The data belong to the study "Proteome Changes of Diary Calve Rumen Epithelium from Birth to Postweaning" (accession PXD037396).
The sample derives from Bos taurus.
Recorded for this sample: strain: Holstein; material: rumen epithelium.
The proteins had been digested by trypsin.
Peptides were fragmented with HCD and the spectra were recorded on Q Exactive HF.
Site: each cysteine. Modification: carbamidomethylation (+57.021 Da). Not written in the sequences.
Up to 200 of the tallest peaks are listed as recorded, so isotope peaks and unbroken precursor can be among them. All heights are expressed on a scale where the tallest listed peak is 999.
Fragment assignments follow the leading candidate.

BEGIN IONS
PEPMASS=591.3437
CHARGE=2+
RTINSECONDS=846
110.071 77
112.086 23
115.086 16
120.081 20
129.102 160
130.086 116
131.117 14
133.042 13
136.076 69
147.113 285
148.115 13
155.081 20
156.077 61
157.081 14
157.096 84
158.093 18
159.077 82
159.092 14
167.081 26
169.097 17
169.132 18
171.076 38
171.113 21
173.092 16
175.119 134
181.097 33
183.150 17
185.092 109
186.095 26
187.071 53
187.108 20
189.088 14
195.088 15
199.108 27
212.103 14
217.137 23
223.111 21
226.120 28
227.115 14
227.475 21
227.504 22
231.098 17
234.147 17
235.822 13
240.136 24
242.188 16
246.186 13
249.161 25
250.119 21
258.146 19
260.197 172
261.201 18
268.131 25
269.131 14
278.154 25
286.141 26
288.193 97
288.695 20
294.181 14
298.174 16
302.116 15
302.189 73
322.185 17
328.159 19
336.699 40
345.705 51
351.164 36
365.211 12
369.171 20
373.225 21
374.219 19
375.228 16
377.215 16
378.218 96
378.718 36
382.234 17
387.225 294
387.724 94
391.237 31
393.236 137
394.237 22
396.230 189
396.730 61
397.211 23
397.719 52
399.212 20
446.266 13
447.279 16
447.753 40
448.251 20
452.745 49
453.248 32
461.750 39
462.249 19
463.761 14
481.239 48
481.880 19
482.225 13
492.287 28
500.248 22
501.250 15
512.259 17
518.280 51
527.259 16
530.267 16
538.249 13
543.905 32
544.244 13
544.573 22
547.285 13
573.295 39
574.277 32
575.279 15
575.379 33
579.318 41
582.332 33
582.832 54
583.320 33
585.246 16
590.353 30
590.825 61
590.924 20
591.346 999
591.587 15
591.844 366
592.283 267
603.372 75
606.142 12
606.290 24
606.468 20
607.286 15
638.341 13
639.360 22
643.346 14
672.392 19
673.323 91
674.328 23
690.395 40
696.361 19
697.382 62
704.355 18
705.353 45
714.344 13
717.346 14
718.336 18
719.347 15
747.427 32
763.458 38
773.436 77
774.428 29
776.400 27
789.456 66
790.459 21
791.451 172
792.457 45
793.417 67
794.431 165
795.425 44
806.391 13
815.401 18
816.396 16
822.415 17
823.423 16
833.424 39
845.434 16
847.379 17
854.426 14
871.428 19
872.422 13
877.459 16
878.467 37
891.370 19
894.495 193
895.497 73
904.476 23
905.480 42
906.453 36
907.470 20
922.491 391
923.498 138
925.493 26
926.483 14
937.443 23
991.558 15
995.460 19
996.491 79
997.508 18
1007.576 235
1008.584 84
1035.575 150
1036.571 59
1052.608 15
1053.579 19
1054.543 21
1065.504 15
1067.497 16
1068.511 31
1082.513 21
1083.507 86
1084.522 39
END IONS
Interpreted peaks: prec^2+ 591.346 | b8 922.491 | prec^2+ isotope 591.844 | b7-18^2+ 387.225 | y1 147.113 | y9-18 1007.576 | a8 894.495 | b7^2+ 396.230 | y2 260.197 | b7 791.451 | y1-18 129.102 | b9 1035.575 | b8 isotope 923.498 | b3 393.236 | y1-17 130.086 | b7-18^2+ isotope 387.724 | y9-18 isotope 1008.584 | b7-18 773.436 | immonium H 110.071 | b5 603.372 | a8 isotope 895.497 | b5^2+ 302.189 | y7 789.456 | b7^2+ isotope 396.730 | b9 isotope 1036.571 | prec-17^2+ 582.832 | b6^2+ 345.705 | b8-18^2+ 452.745 | b7 isotope 792.457 | y5 579.318 | b6-18^2+ 336.699 | b8^2+ 461.750 | int ST-18 171.076 | a7 763.458 | a5 575.379 | b8-18^2+ isotope 453.248 | y3 391.237 | b7-17 774.428 | y4 492.287 | immonium R-17 112.086 | b8-18 904.476 | b3 isotope 394.237 | y7 isotope 790.459 | y3-18 373.225 | b8^2+ isotope 462.249 | b6-18 672.392 | y2 isotope 261.201 | int PISTM 530.267 | int PIS 298.174 | y2-18 242.188 | b3-18 375.228 | int ST 189.088 | y8^2+ 463.761 | int PISTMI 643.346 | y1 isotope 148.115
Likeliest peptide: RVHPISTMIK (confidence 99%)
Modified residues: none; Molecular formula: C52H92N16O13S; Monoisotopic mass: 1180.6750 Da; Mass error: -1.9 ppm; Cleavages seen: 7 of 9; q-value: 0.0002